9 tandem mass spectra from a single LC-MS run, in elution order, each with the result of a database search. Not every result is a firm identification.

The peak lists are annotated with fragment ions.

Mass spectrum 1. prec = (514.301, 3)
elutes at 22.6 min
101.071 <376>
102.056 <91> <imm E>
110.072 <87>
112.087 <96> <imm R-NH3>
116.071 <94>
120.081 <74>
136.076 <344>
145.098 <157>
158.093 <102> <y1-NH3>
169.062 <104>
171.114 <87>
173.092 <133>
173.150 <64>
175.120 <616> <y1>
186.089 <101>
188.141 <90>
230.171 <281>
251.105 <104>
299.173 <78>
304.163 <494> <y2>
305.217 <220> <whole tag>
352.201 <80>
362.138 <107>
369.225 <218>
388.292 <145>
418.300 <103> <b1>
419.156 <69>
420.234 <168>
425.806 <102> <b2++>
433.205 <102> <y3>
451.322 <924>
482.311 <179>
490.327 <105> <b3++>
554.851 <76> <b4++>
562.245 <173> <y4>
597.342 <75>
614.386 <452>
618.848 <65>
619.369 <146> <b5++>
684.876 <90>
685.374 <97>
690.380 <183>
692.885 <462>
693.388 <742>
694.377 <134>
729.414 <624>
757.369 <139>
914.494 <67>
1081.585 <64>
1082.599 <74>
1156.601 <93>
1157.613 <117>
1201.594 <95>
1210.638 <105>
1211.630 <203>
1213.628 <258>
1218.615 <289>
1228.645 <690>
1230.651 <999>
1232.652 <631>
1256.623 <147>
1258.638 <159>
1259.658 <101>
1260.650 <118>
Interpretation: (tmtpro)-LK(tmtpro)EEEER
Assignment confidence: fairly high
Matched intensity: 18%

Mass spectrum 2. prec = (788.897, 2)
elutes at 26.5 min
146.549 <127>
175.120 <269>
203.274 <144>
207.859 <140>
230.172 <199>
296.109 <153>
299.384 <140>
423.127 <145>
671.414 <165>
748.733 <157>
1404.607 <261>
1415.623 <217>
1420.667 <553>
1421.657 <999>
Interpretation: unassigned

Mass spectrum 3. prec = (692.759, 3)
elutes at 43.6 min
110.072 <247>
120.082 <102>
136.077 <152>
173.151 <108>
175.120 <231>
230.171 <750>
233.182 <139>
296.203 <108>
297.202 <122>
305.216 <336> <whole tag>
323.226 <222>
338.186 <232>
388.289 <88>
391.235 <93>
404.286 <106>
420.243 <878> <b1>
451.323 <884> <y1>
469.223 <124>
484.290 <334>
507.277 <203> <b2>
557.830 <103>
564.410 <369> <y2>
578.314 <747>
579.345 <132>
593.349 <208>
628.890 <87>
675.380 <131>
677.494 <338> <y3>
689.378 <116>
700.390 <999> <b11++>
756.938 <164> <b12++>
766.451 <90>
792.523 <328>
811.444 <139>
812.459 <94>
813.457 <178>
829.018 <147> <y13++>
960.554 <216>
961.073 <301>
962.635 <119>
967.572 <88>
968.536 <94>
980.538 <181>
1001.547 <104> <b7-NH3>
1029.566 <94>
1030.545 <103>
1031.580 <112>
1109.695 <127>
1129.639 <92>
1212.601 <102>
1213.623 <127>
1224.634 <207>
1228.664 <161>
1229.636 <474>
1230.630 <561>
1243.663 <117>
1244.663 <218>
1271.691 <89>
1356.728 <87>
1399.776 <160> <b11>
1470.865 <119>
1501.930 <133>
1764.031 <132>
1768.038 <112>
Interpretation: (tmtpro)-DSLNARGAPRGILK(tmtpro)
Assignment confidence: medium

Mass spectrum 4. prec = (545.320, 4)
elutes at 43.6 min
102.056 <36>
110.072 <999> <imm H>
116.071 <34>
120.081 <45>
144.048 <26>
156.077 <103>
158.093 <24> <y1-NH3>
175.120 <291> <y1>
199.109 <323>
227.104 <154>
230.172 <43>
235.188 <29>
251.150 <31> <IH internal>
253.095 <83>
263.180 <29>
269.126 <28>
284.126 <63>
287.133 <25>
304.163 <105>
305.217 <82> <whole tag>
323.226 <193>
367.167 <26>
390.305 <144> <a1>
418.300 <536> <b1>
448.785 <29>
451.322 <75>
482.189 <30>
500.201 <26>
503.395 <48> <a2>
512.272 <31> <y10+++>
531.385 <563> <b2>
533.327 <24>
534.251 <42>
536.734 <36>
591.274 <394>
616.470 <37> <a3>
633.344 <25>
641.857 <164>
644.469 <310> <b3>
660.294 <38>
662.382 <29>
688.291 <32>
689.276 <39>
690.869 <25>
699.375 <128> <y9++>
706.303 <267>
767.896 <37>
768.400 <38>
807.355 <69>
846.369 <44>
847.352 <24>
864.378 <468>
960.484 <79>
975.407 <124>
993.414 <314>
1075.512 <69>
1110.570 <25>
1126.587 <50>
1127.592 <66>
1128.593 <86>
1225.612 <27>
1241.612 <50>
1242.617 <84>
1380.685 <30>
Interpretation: (tmtpro)-IIIHPDYNDVSK(tmtpro)R
Assignment confidence: low

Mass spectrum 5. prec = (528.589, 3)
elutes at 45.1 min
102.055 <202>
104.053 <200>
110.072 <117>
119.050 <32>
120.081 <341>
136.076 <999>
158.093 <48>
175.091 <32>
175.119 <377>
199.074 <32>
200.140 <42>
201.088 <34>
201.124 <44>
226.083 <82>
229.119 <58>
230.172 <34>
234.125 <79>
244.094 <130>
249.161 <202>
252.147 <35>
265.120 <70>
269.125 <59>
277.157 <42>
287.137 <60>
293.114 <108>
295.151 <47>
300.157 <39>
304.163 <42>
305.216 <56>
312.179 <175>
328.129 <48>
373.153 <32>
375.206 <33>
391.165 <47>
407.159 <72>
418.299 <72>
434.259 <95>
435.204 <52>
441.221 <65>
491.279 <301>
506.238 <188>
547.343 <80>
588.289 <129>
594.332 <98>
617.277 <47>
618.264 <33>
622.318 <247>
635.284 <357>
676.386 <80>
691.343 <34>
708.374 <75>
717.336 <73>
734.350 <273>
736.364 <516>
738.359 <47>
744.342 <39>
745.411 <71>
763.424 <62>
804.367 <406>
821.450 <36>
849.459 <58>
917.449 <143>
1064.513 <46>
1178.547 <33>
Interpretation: no peptide assigned
Some peaks fit a peptide that may have been co-isolated: (tmtpro)-EGMNIVEAMER, charge 3, m/z 528.27; its peaks: 175.12 = y1, 304.16 = y2, 435.20 = y3, 491.28 = b2, 506.24 = y4, 622.32 = b3, 635.28 = y5, 734.35 = y6, 736.36 = b4

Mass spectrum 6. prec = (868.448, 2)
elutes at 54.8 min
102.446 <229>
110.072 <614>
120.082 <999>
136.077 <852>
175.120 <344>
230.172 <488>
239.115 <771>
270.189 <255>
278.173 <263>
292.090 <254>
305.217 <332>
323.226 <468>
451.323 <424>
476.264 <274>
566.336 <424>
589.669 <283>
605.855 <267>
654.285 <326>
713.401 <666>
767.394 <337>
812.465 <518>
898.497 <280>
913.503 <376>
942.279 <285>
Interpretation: unidentified

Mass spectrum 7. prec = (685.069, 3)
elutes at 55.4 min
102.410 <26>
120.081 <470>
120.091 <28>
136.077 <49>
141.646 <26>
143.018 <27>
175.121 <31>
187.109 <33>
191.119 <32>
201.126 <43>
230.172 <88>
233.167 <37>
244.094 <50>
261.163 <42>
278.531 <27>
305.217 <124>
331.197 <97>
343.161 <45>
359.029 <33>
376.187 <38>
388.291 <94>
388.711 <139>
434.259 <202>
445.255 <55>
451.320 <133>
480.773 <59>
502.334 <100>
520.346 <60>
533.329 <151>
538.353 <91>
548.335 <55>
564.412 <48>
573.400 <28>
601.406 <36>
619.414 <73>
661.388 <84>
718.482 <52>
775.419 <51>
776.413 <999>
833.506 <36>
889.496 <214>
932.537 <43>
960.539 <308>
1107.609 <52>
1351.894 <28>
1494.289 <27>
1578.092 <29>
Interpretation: unassigned

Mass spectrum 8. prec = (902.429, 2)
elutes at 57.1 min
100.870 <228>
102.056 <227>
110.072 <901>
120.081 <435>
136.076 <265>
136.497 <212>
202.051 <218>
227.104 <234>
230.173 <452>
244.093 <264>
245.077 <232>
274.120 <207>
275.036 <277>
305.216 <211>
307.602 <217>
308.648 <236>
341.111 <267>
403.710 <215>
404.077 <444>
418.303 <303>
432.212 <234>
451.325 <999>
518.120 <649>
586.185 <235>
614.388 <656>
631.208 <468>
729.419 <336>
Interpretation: unidentified

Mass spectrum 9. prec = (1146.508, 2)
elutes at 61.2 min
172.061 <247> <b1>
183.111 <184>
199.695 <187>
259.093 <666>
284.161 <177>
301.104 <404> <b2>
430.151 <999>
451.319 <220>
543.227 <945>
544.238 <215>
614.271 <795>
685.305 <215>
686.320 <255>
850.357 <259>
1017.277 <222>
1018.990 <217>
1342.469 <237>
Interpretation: (ac)-EEC(cam)EEPEEPISLGRQEYR
Assignment confidence: low

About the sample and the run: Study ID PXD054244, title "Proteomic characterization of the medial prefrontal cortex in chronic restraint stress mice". Taxonomy: Mus musculus. Sample details: material: medial prefrontal cortex. The protease here was trypsin. Acquisition instrument: Orbitrap Fusion Lumos.